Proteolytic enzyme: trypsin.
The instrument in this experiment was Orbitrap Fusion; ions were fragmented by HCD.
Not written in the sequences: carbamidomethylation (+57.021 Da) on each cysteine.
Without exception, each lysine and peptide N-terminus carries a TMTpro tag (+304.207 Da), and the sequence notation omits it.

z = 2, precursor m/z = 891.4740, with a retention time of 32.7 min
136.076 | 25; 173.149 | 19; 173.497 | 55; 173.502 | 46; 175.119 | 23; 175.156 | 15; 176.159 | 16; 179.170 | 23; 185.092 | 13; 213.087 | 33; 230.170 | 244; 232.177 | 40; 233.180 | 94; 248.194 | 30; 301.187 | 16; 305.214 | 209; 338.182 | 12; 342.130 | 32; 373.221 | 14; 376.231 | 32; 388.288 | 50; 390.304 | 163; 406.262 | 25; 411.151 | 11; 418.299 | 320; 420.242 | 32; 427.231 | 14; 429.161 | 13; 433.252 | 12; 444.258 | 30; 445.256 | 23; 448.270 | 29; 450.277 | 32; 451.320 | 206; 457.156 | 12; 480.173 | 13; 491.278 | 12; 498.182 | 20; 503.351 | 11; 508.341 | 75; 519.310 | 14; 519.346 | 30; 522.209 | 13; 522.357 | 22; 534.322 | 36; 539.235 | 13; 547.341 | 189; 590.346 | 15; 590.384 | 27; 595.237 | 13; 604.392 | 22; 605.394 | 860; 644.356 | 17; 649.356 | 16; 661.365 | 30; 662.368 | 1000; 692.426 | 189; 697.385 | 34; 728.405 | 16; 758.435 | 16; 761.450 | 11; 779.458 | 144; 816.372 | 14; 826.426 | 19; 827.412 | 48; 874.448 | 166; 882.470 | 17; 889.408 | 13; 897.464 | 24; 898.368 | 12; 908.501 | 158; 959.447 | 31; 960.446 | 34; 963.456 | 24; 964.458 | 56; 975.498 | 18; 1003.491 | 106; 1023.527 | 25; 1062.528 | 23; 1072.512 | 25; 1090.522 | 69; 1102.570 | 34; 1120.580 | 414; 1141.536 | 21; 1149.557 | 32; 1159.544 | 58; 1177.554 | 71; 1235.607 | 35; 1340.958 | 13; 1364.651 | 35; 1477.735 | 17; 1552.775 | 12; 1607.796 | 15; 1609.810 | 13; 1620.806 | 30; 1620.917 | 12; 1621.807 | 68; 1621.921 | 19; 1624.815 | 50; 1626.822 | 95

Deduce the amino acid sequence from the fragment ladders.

From precursor m/z 891.4740 and charge 2+, the neutral mass comes to 1780.933 Da.

y-ion series, C-terminus onward, starting at 19.018 (water plus a proton):
y1 451.320: +432.302 = K(+304.21)
y2 508.341: +57.021 = G
y3 605.394: +97.053 = P
y4 692.426: +87.032 = S
y5 779.458: +87.032 = S
y6 908.501: +129.043 = E
y7 1023.527: +115.026 = D
y8 1120.580: +97.053 = P
y9 1235.607: +115.027 = D
y10 1364.651: +129.044 = E
Final y -> MH+: 417.29 = L/I with the terminal +304.21

b ladder, read from the N-terminal end, beginning with a proton (1.007):
b1 418.299: +417.292 = L/I with the terminal +304.21
b2 547.341: +129.042 = E
b3 662.368: +115.027 = D
b5 874.448: +212.080 = a gap (could be D + P, in either order)
b6 1003.491: +129.043 = E
b7 1090.522: +87.031 = S
b8 1177.554: +87.032 = S
MH+ less water exceeds the last b ion by 586.38, corresponding to a gap (residues unknown)

The sequence assigned to this spectrum is LEDPDESSPGK, and its computed mass is 1780.934 Da. Caveat: nothing in these steps tells L from I.

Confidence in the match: firm, 99%
Labelled peaks: 662.368 -> b3, 605.394 -> y3, 1120.580 -> y8, 418.299 -> b1, 305.214 -> tag ion, 451.320 -> y1, 547.341 -> b2, 692.426 -> y4, 874.448 -> b5, 390.304 -> a1, 908.501 -> y6, 779.458 -> y5, 1003.491 -> b6, 508.341 -> y2, 1177.554 -> b8, 1090.522 -> b7, 1159.544 -> b8-H2O, 1364.651 -> y10, 1235.607 -> y9, 1102.570 -> y8-H2O, 213.087 -> int(DP), 1149.557 -> a8, 342.130 -> int(EDP), 519.346 -> a2, 1072.512 -> b7-H2O, 1023.527 -> y7, 1062.528 -> a7, 975.498 -> a6, 882.470 -> parent-H2O²⁺, 644.356 -> b3-H2O, 185.092 -> int(SP), 429.161 -> int(PDES), 457.156 -> int(EDPD), 761.450 -> y5-H2O